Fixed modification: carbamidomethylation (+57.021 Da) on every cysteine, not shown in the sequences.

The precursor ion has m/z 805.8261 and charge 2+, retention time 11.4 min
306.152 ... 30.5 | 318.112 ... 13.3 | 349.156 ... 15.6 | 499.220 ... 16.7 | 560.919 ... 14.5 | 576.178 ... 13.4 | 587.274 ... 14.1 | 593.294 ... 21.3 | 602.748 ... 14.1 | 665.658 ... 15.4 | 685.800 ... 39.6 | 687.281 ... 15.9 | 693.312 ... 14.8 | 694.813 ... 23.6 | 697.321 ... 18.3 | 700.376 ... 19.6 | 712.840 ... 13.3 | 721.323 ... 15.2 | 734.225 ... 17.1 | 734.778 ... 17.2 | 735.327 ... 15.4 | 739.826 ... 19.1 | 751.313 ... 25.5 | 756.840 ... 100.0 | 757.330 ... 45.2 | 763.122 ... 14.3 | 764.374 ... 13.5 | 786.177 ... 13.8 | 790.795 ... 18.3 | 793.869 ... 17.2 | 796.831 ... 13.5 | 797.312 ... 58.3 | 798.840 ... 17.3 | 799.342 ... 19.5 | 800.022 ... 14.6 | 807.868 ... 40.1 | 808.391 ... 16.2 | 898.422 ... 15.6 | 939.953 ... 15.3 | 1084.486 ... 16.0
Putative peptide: AAHS[Phospho]EGNTTAGLDMR (65%)
Observed mass: 1609.638 Da
Identified fragments: 349.156: b4-98 | 576.178: b5 | 685.800: y13-98^2 | 721.323: y14-98^2 | 756.840: p-98^2 | 796.831: p-18^2 | 797.312: p-17^2

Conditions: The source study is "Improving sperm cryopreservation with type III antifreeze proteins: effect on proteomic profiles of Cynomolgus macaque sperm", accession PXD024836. Digested with trypsin. Spectra were acquired on timsTOF Pro.